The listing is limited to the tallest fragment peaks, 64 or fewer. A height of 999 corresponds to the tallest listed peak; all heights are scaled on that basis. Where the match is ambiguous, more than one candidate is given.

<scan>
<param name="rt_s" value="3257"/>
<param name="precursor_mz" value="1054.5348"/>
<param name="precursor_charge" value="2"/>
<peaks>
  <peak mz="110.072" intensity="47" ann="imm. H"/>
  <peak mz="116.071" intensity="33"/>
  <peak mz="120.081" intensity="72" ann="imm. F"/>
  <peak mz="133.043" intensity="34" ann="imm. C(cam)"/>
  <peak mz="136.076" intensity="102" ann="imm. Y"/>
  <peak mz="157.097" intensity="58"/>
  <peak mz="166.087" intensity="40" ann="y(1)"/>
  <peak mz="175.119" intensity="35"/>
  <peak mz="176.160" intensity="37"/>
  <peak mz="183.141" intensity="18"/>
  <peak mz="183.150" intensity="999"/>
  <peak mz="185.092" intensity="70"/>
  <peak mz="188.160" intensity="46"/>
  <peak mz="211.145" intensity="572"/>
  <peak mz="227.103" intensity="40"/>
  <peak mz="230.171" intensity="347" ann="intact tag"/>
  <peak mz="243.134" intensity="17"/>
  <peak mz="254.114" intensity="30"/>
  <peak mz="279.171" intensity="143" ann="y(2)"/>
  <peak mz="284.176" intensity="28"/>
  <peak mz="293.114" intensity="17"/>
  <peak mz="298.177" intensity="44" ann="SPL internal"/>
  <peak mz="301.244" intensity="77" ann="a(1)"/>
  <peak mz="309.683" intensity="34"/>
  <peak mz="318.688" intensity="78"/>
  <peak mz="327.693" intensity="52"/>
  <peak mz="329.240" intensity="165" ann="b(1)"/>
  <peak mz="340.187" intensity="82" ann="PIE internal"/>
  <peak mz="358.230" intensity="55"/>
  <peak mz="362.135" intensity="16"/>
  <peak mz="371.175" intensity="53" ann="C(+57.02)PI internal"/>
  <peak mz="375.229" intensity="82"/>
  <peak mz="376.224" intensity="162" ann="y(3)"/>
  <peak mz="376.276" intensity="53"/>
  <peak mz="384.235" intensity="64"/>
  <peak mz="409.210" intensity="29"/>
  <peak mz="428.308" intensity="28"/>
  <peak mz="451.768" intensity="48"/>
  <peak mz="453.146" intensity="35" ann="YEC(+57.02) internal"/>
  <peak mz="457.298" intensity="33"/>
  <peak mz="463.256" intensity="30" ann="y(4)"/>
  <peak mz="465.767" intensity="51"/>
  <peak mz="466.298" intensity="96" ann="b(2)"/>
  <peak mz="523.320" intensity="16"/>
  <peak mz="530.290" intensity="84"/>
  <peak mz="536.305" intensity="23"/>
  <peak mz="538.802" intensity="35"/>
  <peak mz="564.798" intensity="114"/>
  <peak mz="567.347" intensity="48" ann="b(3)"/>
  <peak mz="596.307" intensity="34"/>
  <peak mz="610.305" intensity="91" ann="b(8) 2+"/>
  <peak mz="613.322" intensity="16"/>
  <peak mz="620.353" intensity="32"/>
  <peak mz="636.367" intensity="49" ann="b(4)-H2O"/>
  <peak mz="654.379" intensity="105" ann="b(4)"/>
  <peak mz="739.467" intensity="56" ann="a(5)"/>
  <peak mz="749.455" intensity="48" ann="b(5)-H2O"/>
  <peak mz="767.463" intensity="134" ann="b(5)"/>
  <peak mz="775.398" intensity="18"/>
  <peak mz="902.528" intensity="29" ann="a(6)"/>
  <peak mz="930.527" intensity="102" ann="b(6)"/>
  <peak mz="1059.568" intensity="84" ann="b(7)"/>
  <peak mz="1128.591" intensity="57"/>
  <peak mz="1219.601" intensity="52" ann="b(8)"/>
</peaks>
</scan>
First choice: (+229.16)-VHTSLYEC(+57.02)PIESSPLF (confident, 99%)
Modified residues: a TMT 6/10/11-plex tag on the N-terminus and carbamidomethylation on C8
Molecular formula: C93[13C]4H147N20[15N]O29S
Error: +2.4 ppm
Backbone bonds with an ion: 12 of 15
Species: Mus musculus
Measured neutral mass: 2107.055 Da
Order not shown by the fragments: P9-S12

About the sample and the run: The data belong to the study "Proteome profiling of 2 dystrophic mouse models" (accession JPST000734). Species sampled: Mus musculus. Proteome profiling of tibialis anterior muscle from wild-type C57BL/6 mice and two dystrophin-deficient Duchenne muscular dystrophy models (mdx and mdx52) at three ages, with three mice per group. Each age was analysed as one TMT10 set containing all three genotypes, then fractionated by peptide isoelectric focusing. Experimental condition: strain: C57BL/6 background; material: tibialis anterior muscle; health: mixed: healthy and Duchenne muscular dystrophy models; multiplexed genotypes: wild type, mdx, mdx52 (3 mice each); fraction: IEF fraction 49. enzyme=trypsin. MS2 spectra: HCD, acquired on Q Exactive.